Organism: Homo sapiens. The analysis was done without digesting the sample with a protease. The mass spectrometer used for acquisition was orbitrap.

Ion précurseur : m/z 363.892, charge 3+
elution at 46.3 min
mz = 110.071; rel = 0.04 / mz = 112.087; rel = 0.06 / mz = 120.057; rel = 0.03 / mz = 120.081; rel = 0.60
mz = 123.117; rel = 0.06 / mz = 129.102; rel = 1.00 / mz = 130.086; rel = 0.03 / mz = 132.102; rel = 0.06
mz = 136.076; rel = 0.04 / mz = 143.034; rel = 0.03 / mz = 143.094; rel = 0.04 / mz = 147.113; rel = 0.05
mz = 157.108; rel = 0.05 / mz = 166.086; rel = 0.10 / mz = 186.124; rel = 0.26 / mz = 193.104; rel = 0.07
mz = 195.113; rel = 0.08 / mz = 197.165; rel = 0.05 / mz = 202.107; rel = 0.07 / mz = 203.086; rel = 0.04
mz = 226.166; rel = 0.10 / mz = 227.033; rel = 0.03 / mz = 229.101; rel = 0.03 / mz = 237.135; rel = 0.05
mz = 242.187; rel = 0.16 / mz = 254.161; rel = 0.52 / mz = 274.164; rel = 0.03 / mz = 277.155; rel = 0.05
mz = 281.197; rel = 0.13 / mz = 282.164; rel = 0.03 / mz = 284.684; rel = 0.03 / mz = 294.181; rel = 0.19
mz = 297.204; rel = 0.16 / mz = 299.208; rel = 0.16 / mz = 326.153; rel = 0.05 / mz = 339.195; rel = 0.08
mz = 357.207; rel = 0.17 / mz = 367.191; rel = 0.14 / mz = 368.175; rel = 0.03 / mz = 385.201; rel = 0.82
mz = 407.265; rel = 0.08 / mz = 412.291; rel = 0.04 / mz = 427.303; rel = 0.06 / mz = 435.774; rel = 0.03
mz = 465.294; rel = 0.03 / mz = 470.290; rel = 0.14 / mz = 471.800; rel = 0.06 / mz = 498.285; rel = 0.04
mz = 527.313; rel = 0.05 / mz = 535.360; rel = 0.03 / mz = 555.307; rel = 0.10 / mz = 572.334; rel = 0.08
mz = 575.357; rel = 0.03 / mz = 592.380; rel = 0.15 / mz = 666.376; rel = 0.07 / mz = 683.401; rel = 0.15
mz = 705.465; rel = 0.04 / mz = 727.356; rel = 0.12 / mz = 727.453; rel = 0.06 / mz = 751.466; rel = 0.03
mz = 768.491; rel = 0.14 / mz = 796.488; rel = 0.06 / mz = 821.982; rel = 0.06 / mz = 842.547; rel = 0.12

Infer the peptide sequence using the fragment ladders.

The precursor has m/z 363.892 and charge 3+, which gives a neutral mass of 1088.654 Da.

Here is the y series, read from the C-terminus and starting from water plus a proton (19.018):
y1 166.086: +147.068 = F
y2 294.181: +128.095 = K
y3 407.265: +113.084 = L/I
y4 535.360: +128.095 = K
y5 592.380: +57.020 = G
y6 705.465: +113.085 = L/I
MH+ minus the last y ion: 384.20 = an unread stretch

Here is the b series, read from the N-terminus and starting from a proton (1.007):
b2 254.161: +253.154 = maybe P + R; order not shown
b3 385.201: +131.040 = M
b4 498.285: +113.084 = L/I
b5 555.307: +57.022 = G
b6 683.401: +128.094 = K
b7 796.488: +113.087 = L/I
Delta (MH+ - H2O - last b): 275.16 = maybe F + K; order not shown

The steps fix [gap 253.154]MLGKLKF, where a mass stands for residues that they leave open. I and L are not distinguished.

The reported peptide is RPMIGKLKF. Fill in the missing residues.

253.154 Da is RP, whose residues add up to 253.154.
Peptide mass: 1088.653 Da (calculated).

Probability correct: 99%
Annotation: 112.087 is imm(R-NH3); 120.081 is imm(F); 166.086 is y1+; 186.124 is int GK; 193.104 is b3++; 226.166 is a2+; 229.101 is int PM; 237.135 is b2-NH3+; 242.187 is int KL; 254.161 is b2+; 277.155 is y2-NH3+; 294.181 is y2+; 299.208 is int IGK; 357.207 is a3+; 367.191 is b3-H2O+; 368.175 is b3-NH3+; 385.201 is b3+; 407.265 is y3+; 412.291 is int IGKL; 427.303 is int GKLK; 470.290 is a4+; 498.285 is b4+; 527.313 is a5+; 535.360 is y4+; 555.307 is b5+; 575.357 is y5-NH3+; 592.380 is y5+; 666.376 is b6-NH3+; 683.401 is b6+; 705.465 is y6+; 768.491 is a7+; 796.488 is b7+